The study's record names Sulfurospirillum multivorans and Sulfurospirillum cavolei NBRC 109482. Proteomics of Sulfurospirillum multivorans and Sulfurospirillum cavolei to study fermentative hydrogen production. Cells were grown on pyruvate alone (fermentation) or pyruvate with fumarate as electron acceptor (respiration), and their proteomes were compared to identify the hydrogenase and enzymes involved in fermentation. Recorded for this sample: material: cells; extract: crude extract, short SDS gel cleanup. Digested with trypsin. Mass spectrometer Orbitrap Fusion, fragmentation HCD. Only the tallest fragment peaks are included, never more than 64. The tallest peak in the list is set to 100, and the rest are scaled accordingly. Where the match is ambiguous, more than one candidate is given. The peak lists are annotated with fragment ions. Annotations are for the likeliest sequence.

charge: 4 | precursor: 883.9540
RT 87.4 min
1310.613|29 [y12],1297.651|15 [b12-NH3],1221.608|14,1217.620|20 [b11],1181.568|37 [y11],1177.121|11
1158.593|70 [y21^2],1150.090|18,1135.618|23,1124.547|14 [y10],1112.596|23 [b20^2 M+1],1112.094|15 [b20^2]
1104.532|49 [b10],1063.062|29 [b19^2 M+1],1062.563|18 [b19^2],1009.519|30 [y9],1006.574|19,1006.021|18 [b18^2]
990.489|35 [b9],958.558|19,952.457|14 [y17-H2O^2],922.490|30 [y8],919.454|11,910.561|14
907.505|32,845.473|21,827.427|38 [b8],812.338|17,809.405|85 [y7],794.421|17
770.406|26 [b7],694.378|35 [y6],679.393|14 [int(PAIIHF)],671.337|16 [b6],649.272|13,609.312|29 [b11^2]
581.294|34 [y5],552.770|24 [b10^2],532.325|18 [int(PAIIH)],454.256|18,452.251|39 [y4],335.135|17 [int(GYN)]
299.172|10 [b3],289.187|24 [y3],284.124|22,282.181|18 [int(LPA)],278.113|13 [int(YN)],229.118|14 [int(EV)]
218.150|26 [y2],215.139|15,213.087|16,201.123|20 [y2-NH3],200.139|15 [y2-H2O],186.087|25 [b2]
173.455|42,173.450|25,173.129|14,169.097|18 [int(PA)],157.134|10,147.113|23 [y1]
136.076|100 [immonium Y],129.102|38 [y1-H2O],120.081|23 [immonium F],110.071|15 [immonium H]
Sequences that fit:
1. ANLKDEVGYNLPAIIHFDLVEGDSLDIEYAAK | 0.99
Molecular formula: C160H246N38O52 | Calculated mass: 3531.7773 Da | Error: +2.7 ppm | Intensity explained: 75% | Cleavages seen: 22 of 31 | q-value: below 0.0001 | Species: Sulfurospirillum multivorans | Residues the ladder does not order: A1-N2, K4-E6, P12-D18